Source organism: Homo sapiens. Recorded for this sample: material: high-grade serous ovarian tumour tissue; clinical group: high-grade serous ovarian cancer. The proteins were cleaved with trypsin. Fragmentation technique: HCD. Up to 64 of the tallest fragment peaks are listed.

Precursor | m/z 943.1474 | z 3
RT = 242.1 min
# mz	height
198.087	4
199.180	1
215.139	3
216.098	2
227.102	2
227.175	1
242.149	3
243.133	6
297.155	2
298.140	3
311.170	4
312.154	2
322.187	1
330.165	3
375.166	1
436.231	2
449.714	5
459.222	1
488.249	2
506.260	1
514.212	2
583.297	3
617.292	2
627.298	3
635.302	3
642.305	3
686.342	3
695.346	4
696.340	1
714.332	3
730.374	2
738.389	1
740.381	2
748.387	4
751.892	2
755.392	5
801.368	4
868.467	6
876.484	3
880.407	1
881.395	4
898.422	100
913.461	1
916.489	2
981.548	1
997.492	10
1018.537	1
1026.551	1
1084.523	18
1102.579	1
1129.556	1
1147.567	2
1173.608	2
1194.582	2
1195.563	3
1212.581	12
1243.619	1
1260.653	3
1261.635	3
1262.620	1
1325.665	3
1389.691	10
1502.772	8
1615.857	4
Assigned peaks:
* 198.087 = internal-QS-18
* 199.180 = internal-LL-28
* 215.139 = a_2
* 216.098 = internal-QS
* 227.102 = internal-PE
* 227.175 = internal-LL
* 242.149 = internal-LQ
* 243.133 = b_2
* 298.140 = internal-PEA
* 312.154 = b_3-18
* 322.187 = y_2
* 330.165 = b_3
* 436.231 = y_3
* 449.714 = y_7^2
* 459.222 = b_4-18
* 514.212 = internal-PEASE
* 583.297 = y_4
* 617.292 = b_6-18
* 627.298 = internal-PEASEL
* 635.302 = b_6
* 686.342 = b_13-18^2
* 695.346 = b_13^2
* 714.332 = y_5
* 730.374 = b_7-18
* 748.387 = b_7
* 751.892 = b_14^2
* 801.368 = y_6
* 876.484 = b_8
* 880.407 = y_7-18
* 881.395 = y_7-17
* 898.422 = y_7
* 997.492 = y_8
* 1084.523 = y_9
* 1102.579 = b_10
* 1173.608 = b_11
* 1194.582 = y_10-18
* 1195.563 = y_10-17
* 1212.581 = y_10
* 1243.619 = b_12-17
* 1260.653 = b_12
* 1325.665 = y_11
* 1389.691 = b_13
* 1502.772 = b_14
* 1615.857 = b_15
Possible sequences:
1) LESFSALKPEASELLQSVPSMFNFR	99%
Formula: C128H199N31O39S | Calculated monoisotopic mass: 2826.4262 Da | Taxon: Homo sapiens | Precursor neutral mass: 2826.420 Da | Order not fixed by the main ion series: L1-E2, F4-A6, P9-E10, F24-R25